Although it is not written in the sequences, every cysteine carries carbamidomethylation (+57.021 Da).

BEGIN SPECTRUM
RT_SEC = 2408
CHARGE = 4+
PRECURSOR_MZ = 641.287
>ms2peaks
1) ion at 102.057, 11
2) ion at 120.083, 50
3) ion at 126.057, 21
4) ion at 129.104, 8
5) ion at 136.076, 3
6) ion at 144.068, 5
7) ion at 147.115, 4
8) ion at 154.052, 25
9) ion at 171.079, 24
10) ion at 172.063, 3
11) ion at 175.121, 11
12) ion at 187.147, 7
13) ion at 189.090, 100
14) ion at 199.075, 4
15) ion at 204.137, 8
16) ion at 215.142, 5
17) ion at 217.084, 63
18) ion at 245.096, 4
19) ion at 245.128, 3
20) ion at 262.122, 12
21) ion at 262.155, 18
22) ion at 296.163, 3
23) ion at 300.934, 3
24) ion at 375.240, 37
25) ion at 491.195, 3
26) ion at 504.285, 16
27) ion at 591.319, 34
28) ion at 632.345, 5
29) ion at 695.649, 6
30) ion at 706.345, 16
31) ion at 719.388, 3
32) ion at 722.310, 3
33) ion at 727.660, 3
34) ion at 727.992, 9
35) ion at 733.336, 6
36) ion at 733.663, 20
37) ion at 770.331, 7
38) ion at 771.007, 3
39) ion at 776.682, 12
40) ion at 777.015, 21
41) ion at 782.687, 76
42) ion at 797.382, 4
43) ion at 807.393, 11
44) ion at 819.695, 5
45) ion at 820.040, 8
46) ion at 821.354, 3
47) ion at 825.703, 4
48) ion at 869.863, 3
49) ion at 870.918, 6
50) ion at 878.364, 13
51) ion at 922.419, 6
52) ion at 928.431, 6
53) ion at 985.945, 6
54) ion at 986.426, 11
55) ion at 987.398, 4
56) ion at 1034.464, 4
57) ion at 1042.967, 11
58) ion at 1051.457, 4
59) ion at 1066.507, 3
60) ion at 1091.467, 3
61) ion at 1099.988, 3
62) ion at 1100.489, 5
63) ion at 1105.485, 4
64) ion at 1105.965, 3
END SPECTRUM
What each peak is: {"175.121": "y1+ +R", "262.155": "y2+ +S", "375.240": "y3+ +I", "504.285": "y4+ +E", "591.319": "y5+ +S", "296.163": "y5++", "706.345": "y6+ +D", "807.393": "y7+ +T", "922.419": "y8+ +D", "733.336": "y12++", "797.382": "y13++ +K", "870.918": "y14++ +F", "928.431": "y15++ +D", "985.945": "y16++ +D", "1042.967": "y17++ +N", "695.649": "y17+++", "1099.988": "y18++ +N", "733.663": "y18+++", "782.687": "y19+++ +F", "825.703": "y20+++ +E", "217.084": "b2+ +SE", "878.364": "b14++", "245.128": "y2-NH3+", "1034.464": "y17-NH3++", "1091.467": "y18-NH3++", "199.075": "b2-H2O+", "869.863": "b14-NH3++", "189.090": "a2+", "262.122": "FN internal", "491.195": "FNND internal", "102.057": "immonium E", "120.083": "immonium F", "1100.489": "y18++ M+1"}
Peptide: SEFNNDDFKREEEDTDSEISR
Estimated confidence: secure, 99%
Explained intensity: 71%; Cleavages seen: 17 of 20; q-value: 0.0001; From protein: Peptidoglycan-binding protein LysM (BTBSAS_110091, A0A1D2LUV8); Location: 2-22

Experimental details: Sample details: material: bacterial cells; medium: meat simulation medium; time: exponential growth phase. The protease used was trypsin. MS instrument: Q Exactive HF-X | fragmentation: HCD.